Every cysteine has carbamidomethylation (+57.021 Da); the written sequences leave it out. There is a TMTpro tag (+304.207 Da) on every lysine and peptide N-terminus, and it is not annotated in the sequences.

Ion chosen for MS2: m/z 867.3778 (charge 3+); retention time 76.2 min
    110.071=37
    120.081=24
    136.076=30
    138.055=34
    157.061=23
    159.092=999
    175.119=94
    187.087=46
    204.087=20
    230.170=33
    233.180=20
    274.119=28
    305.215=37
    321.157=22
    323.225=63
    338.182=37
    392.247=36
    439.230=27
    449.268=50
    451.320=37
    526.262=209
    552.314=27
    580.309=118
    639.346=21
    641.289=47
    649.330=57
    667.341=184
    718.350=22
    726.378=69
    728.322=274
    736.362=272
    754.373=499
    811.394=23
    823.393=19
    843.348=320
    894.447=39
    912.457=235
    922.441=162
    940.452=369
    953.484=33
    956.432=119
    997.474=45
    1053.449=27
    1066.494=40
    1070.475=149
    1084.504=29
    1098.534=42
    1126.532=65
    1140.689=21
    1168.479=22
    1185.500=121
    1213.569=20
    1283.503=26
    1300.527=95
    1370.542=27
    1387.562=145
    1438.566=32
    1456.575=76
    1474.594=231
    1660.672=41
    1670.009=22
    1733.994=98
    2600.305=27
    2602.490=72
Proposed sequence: SGMSSWWSSDDNLDSDSTYR
Assignment confidence: confident
Not ruled out: none found
Theoretical neutral mass: 2599.1094 Da
Precursor error: +0.8 ppm
Cleavages seen: 19 of 19
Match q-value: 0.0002
Source protein: Disks large-associated protein 2 (Dlgap2, P97837)
Neutral mass: 2599.112 Da
Stretches of unproven order: none
Assigned peaks: y1 +R = 175.12 | y2 +Y = 338.18 | y3 +T = 439.23 | y4 +S = 526.26 | y5 +D = 641.29 | y6 +S = 728.32 | y7 +D = 843.35 | y8 +L = 956.43 | y9 +N = 1070.48 | y10 +D = 1185.50 | y11 +D = 1300.53 | y12 +S = 1387.56 | y13 +S = 1474.59 | y14 +W = 1660.67 | b1 +S = 392.25 | b2 +G = 449.27 | b3 +M = 580.31 | b4 +S = 667.34 | b5 +S = 754.37 | b6 +W = 940.45 | b7 +W = 1126.53 | b8 +S = 1213.57 | y2-NH3 = 321.16 | y9-NH3 = 1053.45 | y10-NH3 = 1168.48 | y11-NH3 = 1283.50 | y12-NH3 = 1370.54 | y13-H2O = 1456.58 | b4-H2O = 649.33 | b5-H2O = 736.36 | b6-H2O = 922.44 | a3 = 552.31 | a4 = 639.35 | a5 = 726.38 | a6 = 912.46 | a7 = 1098.53 | int SW = 274.12 | imm(Y) = 136.08 | imm(W) = 159.09 | cleaved tag = 305.22

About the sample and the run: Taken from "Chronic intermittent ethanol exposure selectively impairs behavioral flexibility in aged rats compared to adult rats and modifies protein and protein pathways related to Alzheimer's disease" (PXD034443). The origin of the sample is Rattus norvegicus. The peptides come from proteins digested with trypsin. The measurements were made on Q Exactive HF.